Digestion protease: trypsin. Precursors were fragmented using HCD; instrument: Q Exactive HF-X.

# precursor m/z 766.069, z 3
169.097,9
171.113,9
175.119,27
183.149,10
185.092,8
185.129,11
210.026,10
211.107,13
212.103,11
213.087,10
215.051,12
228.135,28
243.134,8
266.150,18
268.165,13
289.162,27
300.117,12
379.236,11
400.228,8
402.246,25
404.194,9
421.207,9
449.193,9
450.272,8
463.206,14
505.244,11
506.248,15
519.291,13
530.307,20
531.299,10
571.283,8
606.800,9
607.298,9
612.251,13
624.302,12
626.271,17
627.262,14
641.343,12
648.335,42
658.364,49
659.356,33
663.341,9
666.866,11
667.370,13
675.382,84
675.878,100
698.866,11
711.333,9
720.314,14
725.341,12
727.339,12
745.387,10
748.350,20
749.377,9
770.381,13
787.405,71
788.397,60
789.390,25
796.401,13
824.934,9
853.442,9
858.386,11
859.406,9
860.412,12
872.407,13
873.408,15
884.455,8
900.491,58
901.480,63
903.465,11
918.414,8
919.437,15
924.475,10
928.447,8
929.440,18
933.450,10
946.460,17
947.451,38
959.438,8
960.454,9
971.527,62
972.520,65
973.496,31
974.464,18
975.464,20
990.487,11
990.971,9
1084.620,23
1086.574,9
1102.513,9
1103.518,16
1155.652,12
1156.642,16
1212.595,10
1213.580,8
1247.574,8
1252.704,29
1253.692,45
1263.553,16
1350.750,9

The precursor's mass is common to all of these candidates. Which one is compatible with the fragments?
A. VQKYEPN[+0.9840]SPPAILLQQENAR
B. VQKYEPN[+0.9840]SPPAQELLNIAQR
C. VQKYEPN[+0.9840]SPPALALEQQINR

Selected: C, VQKYEPN[+0.9840]SPPALALEQQINR. b and y ions matched to peaks: 17 for A, 15 for B and 24 for C.

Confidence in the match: 0.98
Annotated peaks:
175.12 y1
211.11 b2-NH3
228.14 b2
266.15 internal PPA
289.16 y2
300.12 internal PN[+0.9840]S
379.24 internal PPAL
402.25 y3
421.21 internal KYE
450.27 internal PPALA
519.29 b4
530.31 y4
571.28 b10^2
606.80 b11^2
607.30 b11^2+i
641.34 y5-NH3
648.34 b5
658.36 y5
663.34 b12^2
666.87 y12-NH3^2
667.37 y12-NH3^2+i
675.38 y12^2
675.88 y12^2+i
698.87 b13^2
745.39 b6
770.38 y6-NH3
787.41 y6
824.93 y15^2
860.41 b7
900.49 y7
929.44 b8-H2O
947.45 b8
971.53 y8
1084.62 y9
1155.65 y10
1212.60 b11
1252.70 y11